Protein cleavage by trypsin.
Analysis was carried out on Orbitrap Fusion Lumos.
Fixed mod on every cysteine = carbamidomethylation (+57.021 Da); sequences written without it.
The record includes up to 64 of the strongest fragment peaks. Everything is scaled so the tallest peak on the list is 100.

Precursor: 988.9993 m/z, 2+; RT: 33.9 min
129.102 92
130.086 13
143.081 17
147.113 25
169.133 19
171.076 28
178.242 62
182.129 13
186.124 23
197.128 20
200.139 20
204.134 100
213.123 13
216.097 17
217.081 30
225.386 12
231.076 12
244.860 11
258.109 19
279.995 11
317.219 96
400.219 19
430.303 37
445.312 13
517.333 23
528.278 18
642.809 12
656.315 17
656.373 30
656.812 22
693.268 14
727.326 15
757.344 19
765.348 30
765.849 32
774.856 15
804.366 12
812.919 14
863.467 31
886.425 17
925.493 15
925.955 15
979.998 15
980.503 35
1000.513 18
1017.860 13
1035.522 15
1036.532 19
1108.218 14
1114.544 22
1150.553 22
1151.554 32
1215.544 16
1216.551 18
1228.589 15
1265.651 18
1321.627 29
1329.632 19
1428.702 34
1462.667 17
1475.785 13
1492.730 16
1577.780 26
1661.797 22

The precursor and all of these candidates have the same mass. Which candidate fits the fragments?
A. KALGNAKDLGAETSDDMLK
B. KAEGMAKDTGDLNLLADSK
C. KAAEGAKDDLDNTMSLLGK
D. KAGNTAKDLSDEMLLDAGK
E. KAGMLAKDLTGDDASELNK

C - KAAEGAKDDLDNTMSLLGK.

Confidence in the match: 0.99
What each peak is: y(1) +K 147.113 | y(2) +G 204.134 | y(3) +L 317.219 | y(4) +L 430.303 | y(5) +S 517.333 | y(8) +NTM 863.467 | y(12) 1321.627 | y(15) +GAK 1577.780 | b(2) +KA 200.139 | b(4) +AE 400.219 | b(6) +GA 528.278 | b(7) +K 656.373 | b(9) +DD 886.425 | b(11) +LD 1114.544 | b(12) +N 1228.589 | b(13) +T 1329.632 | y(1)-H2O 129.102 | y(1)-NH3 130.086 | y(2)-H2O 186.124 | b(2)-H2O 182.129 | b(13)-H2O^2+ 656.315 | b(13)-NH3^2+ 656.812 | b(15)-H2O^2+ 765.348 | b(15)-NH3^2+ 765.849 | p-H2O^2+ 979.998 | int. AA 143.081 | int. NT 216.097 | int. AEG 258.109